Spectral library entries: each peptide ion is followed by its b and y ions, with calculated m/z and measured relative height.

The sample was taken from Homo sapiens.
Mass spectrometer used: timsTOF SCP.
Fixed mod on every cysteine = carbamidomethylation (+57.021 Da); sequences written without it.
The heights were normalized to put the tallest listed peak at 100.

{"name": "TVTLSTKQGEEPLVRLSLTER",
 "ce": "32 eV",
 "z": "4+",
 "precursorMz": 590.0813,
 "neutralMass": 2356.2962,
 "ions": [[302.171,28,"b3"],[304.162,30,"y2"],[405.209,5,"y3"],[437.759,39,"y7²⁺"],[487.293,42,"y8²⁺"],[518.293,23,"y4"],[523.280,27,"b10²⁺"],[543.835,33,"y9²⁺"],[592.362,77,"y10²⁺"],[605.325,17,"y5"],[656.883,49,"y11²⁺"],[718.409,21,"y6"],[721.404,20,"y12²⁺"],[731.430,33,"b7"],[749.915,100,"y13²⁺"],[813.944,58,"y14²⁺"],[820.454,47,"b15²⁺"],[859.488,36,"b8"],[874.510,19,"y7"],[877.992,45,"y15²⁺"],[920.512,25,"b17²⁺"],[928.515,23,"y16²⁺"],[972.031,39,"y17²⁺"],[1045.552,25,"b10"]]}

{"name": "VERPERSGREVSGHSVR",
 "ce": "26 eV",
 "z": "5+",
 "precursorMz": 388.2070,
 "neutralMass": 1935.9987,
 "ions": [[274.187,50,"y2"],[278.154,100,"y5²⁺"],[361.219,55,"y3"],[385.219,42,"b3"],[456.238,69,"b8²⁺"],[513.776,78,"y9²⁺"],[585.802,75,"y11²⁺"],[598.810,71,"b10²⁺"],[648.344,50,"b11²⁺"],[720.371,38,"b13²⁺"]]}

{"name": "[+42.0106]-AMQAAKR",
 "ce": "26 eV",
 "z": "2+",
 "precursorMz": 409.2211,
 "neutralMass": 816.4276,
 "ions": [[303.214,32,"y2"],[373.154,20,"b3"],[374.251,35,"y3"],[444.191,46,"b4"],[445.288,96,"y4"],[573.347,100,"y5"],[643.323,41,"b6"],[704.387,59,"y6"]]}